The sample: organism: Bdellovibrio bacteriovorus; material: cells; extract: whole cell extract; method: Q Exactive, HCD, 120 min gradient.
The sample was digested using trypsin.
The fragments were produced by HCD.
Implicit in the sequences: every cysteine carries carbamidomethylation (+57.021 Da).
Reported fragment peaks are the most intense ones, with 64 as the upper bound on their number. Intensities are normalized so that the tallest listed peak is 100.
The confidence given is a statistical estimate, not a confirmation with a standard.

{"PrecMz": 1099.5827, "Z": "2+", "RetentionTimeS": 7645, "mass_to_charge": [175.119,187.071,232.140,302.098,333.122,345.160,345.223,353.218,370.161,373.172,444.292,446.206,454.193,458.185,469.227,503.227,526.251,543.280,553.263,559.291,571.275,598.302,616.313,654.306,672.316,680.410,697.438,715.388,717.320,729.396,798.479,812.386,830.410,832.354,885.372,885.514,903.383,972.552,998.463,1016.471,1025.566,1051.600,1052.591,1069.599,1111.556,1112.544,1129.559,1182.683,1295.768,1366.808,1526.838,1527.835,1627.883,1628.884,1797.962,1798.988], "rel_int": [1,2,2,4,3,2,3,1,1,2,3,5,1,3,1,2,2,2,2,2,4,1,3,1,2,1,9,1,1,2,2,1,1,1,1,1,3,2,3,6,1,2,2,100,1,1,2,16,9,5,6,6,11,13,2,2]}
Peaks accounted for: 175.12 -> y1+, 187.07 -> b2+, 232.14 -> y2+, 302.10 -> b3+, 333.12 -> internal TCA, 345.16 -> internal CAL, 345.22 -> y3+, 353.22 -> internal PGVV, 373.17 -> internal PSST, 444.29 -> y4+, 446.21 -> internal ITCA, 458.19 -> b5+, 543.28 -> a6+, 553.26 -> b6-H2O+, 571.28 -> b6+, 654.31 -> b7-H2O+, 672.32 -> b7+, 680.41 -> y7-NH3+, 697.44 -> y7+, 798.48 -> y8+, 832.35 -> b8+, 885.37 -> b9-H2O+, 885.51 -> y9+, 903.38 -> b9+, 972.55 -> y10+, 998.46 -> b10-H2O+, 1016.47 -> b10+, 1051.60 -> y11-H2O+, 1052.59 -> y11-NH3+, 1069.60 -> y11+, 1111.56 -> b11-H2O+, 1129.56 -> b11+, 1182.68 -> y12+, 1295.77 -> y13+, 1366.81 -> y14+, 1526.84 -> y15+, 1527.84 -> y15+ M+1, 1627.88 -> y16+, 1628.88 -> y16+ M+1, 1797.96 -> y18+
What it could be:
  GEDVGITCALIPSSTPGVVLGR | firm, 99%
Modified residues: only the fixed ones; Chemical formula: C94H160N26O32S; Monoisotopic mass: 2197.1413 Da; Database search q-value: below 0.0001; Neutral mass: 2197.151 Da